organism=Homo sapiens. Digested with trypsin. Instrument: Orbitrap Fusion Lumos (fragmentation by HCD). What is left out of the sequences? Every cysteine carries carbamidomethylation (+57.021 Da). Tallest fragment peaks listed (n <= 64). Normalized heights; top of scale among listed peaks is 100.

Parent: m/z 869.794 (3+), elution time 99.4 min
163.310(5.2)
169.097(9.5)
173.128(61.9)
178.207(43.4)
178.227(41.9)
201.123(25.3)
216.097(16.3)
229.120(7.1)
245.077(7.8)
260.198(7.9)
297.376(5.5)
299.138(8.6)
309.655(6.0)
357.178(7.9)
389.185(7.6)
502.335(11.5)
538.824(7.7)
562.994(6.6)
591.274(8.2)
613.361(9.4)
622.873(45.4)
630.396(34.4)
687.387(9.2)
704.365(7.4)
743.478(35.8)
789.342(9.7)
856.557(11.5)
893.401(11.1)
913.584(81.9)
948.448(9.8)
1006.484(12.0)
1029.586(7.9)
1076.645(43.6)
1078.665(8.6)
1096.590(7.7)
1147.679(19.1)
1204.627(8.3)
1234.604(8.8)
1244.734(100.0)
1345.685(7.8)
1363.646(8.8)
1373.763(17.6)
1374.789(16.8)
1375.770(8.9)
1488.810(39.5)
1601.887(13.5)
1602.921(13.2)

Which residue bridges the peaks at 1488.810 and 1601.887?
The residue mass of leucine or isoleucine (L/I) is 113.084, which matches the gap of 113.077.

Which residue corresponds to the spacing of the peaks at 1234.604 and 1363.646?
The two peaks differ by 129.042; this matches glutamate (E), residue mass 129.043.

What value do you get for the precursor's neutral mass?
That works out to 2606.360 Da: (m/z − 1.00728) × 3.

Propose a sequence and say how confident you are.
SLSQSFENLLDEPAYGLIQK[GG]IK
Assignment confidence: 0.99

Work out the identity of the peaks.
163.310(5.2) [?]
169.097(9.5) [int PA]
173.128(61.9) [a2+]
178.207(43.4) [?]
178.227(41.9) [?]
201.123(25.3) [b2+]
216.097(16.3) [int SQ]
229.120(7.1) [int LD]
245.077(7.8) [int DE]
260.198(7.9) [y2+]
297.376(5.5) [?]
299.138(8.6) [?]
309.655(6.0) [?]
357.178(7.9) [int ENL]
389.185(7.6) [int PAYG]
502.335(11.5) [y3+]
538.824(7.7) [y8++]
562.994(6.6) [?]
591.274(8.2) [?]
613.361(9.4) [y4-NH3+]
622.873(45.4) [y10++]
630.396(34.4) [y4+]
687.387(9.2) [y11++]
704.365(7.4) [?]
743.478(35.8) [y5+]
789.342(9.7) [?]
856.557(11.5) [y6+]
893.401(11.1) [b8+]
913.584(81.9) [y7+]
948.448(9.8) [?]
1006.484(12.0) [b9+]
1029.586(7.9) [?]
1076.645(43.6) [y8+]
1078.665(8.6) [?]
1096.590(7.7) [y18++]
1147.679(19.1) [y9+]
1204.627(8.3) [?]
1234.604(8.8) [b11+]
1244.734(100.0) [y10+]
1345.685(7.8) [?]
1363.646(8.8) [b12+]
1373.763(17.6) [y11+]
1374.789(16.8) [?]
1375.770(8.9) [?]
1488.810(39.5) [y12+]
1601.887(13.5) [y13+]
1602.921(13.2) [?]

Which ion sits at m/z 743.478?
m/z 743.478 is labelled y5+, which refers to the last 5 residues (IQKIK), charge 1+.